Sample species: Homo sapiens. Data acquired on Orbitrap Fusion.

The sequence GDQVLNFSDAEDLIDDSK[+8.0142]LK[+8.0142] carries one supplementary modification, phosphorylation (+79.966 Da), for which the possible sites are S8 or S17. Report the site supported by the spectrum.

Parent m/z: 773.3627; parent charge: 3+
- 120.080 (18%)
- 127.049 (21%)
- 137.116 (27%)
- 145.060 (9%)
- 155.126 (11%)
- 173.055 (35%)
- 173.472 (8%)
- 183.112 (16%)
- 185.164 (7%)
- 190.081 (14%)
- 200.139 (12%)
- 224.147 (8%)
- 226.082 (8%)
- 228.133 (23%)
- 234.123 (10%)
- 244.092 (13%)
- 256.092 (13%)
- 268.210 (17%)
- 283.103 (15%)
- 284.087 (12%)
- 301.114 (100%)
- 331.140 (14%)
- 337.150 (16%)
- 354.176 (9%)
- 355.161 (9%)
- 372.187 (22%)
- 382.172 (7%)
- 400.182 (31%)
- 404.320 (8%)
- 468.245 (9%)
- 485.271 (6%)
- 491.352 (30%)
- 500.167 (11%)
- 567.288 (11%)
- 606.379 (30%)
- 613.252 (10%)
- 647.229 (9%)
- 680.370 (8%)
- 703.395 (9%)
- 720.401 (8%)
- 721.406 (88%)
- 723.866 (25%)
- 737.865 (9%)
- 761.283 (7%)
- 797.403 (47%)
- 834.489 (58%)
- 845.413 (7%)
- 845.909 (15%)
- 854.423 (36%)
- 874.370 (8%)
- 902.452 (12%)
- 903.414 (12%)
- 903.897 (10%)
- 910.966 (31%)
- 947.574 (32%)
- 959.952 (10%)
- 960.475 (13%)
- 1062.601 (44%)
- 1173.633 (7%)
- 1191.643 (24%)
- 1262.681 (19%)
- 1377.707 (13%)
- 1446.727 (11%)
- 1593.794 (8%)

Placement on S8 fits y6 at 721.406, y7 at 834.489 and y9 at 1062.601; placement on S17 does not. The position is S8, as in GDQVLNFS[+79.9663]DAEDLIDDSK[+8.0142]LK[+8.0142].

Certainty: 99%
Annotation:
b3 301.114
y6 721.406
y7 834.489
y14-H3PO4²⁺ 797.403
y9 1062.601
y15-H3PO4²⁺ 854.423
b2 173.055
y8 947.574
b4 400.182
y16-H3PO4²⁺ 910.966
y4 491.352
y5 606.379
y1-H2O 137.116
y13-H3PO4²⁺ 723.866
y10 1191.643
internal-QV 228.133
a4 372.187
y11 1262.681
imm(F) 120.080
y2 268.210
b3-H2O 283.103
internal-DQ 244.092
y12 1377.707
internal-QV-CO 200.139
y15²⁺ 903.414
b3-NH3 284.087
y1 155.126
y13-H3PO4 1446.727
y16²⁺ 959.952
y6-H2O 703.395
a2 145.060
y14-H3PO4 1593.794
y3 404.320
internal-SK[+8.0142] 224.147
b4-H2O 382.172
y10-H2O 1173.633